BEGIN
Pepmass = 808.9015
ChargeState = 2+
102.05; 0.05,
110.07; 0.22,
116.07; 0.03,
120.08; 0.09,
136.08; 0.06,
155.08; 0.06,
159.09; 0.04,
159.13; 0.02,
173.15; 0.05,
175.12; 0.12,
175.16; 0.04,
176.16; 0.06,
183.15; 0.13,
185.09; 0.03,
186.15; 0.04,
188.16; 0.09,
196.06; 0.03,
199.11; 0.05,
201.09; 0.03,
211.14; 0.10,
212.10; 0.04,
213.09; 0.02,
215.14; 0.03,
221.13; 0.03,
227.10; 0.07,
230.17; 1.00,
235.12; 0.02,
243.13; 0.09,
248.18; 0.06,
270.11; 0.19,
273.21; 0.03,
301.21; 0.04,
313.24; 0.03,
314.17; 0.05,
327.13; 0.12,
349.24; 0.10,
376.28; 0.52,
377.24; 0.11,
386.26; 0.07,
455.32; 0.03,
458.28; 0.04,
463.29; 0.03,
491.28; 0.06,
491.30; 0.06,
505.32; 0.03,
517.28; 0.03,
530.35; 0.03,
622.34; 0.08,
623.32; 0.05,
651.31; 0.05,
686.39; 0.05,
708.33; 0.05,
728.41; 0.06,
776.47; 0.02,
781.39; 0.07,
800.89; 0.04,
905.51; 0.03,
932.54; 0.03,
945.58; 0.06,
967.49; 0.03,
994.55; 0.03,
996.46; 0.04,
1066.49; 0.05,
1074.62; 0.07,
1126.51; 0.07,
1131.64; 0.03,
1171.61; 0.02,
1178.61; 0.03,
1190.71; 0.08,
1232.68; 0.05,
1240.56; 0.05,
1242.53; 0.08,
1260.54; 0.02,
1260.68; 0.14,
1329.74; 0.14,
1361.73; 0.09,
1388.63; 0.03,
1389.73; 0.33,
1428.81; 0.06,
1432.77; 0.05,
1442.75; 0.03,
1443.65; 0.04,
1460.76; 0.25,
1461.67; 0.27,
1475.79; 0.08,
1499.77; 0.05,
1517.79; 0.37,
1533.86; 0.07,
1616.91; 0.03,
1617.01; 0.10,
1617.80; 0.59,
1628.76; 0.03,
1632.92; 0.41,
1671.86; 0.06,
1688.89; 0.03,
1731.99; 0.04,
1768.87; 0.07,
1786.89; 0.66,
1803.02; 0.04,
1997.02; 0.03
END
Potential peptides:
* [+229.1629]-FNC[+57.0215]GTWMDK[+229.1629] | 90%
Chemical formula: C66[13C]8H111N15[15N]2O19S2
Precursor error: -0.5 ppm
Organism: Homo sapiens
Neutral mass: 1615.788 Da
Residues whose order the peaks leave open: T5-W6
Fragment matches: 376.28 y1 | 491.30 y2 | 622.34 y3 | 1240.56 y8 | 377.24 b1 | 491.28 b2 | 651.31 b3 | 708.33 b4 | 349.24 a1 | 463.29 a2 | 623.32 a3 | 120.08 immonium F | 159.09 immonium W | 230.17 tag ion

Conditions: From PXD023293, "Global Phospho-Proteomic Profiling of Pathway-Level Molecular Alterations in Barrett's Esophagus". Origin (species): Homo sapiens. Recorded for this sample: material: esophageal biopsy; multiplexed: Barrett's esophagus, paired adjacent normal and non-Barrett's control biopsies. Enzymatic digestion was performed using trypsin. Source instrument: Q Exactive HF-X. Fragments with a clear isotope pattern were recalculated as singly charged ions.